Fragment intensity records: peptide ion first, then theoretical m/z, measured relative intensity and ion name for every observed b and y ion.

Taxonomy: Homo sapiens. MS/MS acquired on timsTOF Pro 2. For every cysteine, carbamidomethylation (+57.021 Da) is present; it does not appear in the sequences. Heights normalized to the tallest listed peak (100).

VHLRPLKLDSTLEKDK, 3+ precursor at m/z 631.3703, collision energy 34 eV
```text
237.135 ... 59 (b2),
350.219 ... 51 (b3),
358.732 ... 22 (b6(2+)),
390.235 ... 13 (y3),
422.779 ... 84 (b7(2+)),
479.321 ... 54 (b8(2+)),
506.320 ... 79 (b4),
519.277 ... 26 (y4),
536.835 ... 52 (b9(2+)),
632.361 ... 100 (y5),
687.417 ... 20 (b12(2+)),
751.938 ... 47 (b13(2+)),
820.441 ... 16 (y7),
828.488 ... 72 (y14(2+)),
844.552 ... 33 (b7),
873.499 ... 20 (b15(2+)),
935.468 ... 52 (y8),
1048.552 ... 27 (y9),
1072.663 ... 45 (b9),
1373.826 ... 22 (b12)
```

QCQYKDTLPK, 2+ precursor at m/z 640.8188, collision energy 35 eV
```text
244.166 ... 53 (y2),
289.096 ... 14 (b2),
357.250 ... 29 (y3),
458.297 ... 89 (y4),
573.324 ... 100 (y5),
580.218 ... 29 (b4),
701.419 ... 21 (y6),
864.483 ... 29 (y7),
924.388 ... 37 (b7),
992.541 ... 16 (y8),
1037.472 ... 72 (b8)
```

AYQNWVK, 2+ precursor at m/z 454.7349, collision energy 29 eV
```text
363.166 ... 100 (b3),
432.261 ... 90 (y3),
477.209 ... 14 (b4),
546.303 ... 88 (y4),
674.362 ... 73 (y5),
837.425 ... 27 (y6)
```

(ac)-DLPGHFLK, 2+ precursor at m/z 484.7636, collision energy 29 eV
```text
260.197 ... 78 (y2),
407.265 ... 12 (y3),
425.203 ... 12 (b4),
562.262 ... 100 (b5),
601.346 ... 56 (y5),
709.330 ... 97 (b6),
822.414 ... 24 (b7)
```

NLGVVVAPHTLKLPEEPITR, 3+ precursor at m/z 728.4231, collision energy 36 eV
```text
384.224 ... 100 (b4),
483.293 ... 54 (b5),
615.346 ... 24 (y5),
841.441 ... 17 (y7),
900.523 ... 76 (y16(2+)),
978.568 ... 39 (y18(2+)),
1530.864 ... 78 (y13)
```

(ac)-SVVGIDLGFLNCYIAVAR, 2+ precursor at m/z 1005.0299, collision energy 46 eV
```text
229.118 ... 26 (b2),
328.187 ... 80 (b3),
385.208 ... 100 (b4),
416.262 ... 12 (y4),
613.319 ... 13 (b6),
692.409 ... 54 (y6),
783.425 ... 57 (b8),
966.483 ... 11 (y8),
1079.567 ... 60 (y9),
1226.635 ... 13 (y10),
1396.741 ... 34 (y12),
1511.767 ... 53 (y13)
```

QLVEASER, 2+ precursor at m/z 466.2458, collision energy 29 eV
```text
341.218 ... 82 (b3),
391.194 ... 49 (y3),
462.231 ... 100 (y4),
541.298 ... 72 (b5),
591.273 ... 69 (y5),
690.342 ... 81 (y6),
757.373 ... 27 (b7),
803.426 ... 46 (y7)
```

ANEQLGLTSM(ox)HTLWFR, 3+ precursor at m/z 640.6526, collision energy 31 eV
```text
315.130 ... 30 (b3),
322.187 ... 48 (y2),
430.232 ... 64 (y6(2+)),
508.267 ... 11 (y3),
547.266 ... 59 (y8(2+)),
597.790 ... 26 (y9(2+)),
621.351 ... 23 (y4),
682.843 ... 90 (y11(2+)),
722.398 ... 36 (y5),
739.385 ... 100 (y12(2+)),
859.457 ... 26 (y6),
867.935 ... 33 (y14(2+)),
1093.525 ... 13 (y8),
1194.572 ... 56 (y9),
1364.678 ... 26 (y11),
1477.762 ... 63 (y12)
```

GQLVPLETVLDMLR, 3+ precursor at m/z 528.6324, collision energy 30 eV
```text
288.203 ... 41 (y2),
419.243 ... 43 (y3),
534.270 ... 100 (y4),
593.829 ... 38 (y10(2+)),
647.354 ... 69 (y5),
746.423 ... 39 (y6),
838.467 ... 23 (b8),
847.471 ... 57 (y7),
1089.597 ... 16 (y9)
```

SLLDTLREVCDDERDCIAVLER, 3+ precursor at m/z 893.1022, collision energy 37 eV
```text
587.351 ... 14 (y5),
630.822 ... 28 (y10(2+)),
688.335 ... 37 (y11(2+)),
928.510 ... 100 (b8),
1417.663 ... 37 (b12)
```

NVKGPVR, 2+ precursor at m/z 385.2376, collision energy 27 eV
```text
274.187 ... 7 (y2),
371.240 ... 20 (y3),
399.235 ... 7 (b4),
428.262 ... 100 (y4),
496.288 ... 7 (b5),
556.357 ... 58 (y5),
655.425 ... 9 (y6)
```

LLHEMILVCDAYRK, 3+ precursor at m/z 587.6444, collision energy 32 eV
```text
364.234 ... 45 (b3),
406.690 ... 63 (y6(2+)),
466.277 ... 37 (y3),
493.277 ... 35 (b4),
537.314 ... 81 (y4),
555.296 ... 20 (b9(2+)),
624.317 ... 83 (b5),
634.828 ... 38 (y10(2+)),
652.341 ... 91 (y5),
699.349 ... 29 (y11(2+)),
737.401 ... 100 (b6),
767.879 ... 23 (y12(2+)),
812.372 ... 62 (y6),
850.486 ... 34 (b7),
911.440 ... 15 (y7),
1024.524 ... 21 (y8),
1137.609 ... 11 (y9),
1268.649 ... 8 (y10)
```

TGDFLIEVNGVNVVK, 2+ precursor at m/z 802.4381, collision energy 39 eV
```text
274.103 ... 57 (b3),
345.250 ... 100 (y3),
421.172 ... 40 (b4),
459.293 ... 41 (y4),
534.256 ... 94 (b5),
647.340 ... 60 (b6),
729.425 ... 80 (y7),
828.494 ... 26 (y8),
875.451 ... 48 (b8),
957.536 ... 44 (y9),
1070.620 ... 87 (y10),
1183.704 ... 22 (y11)
```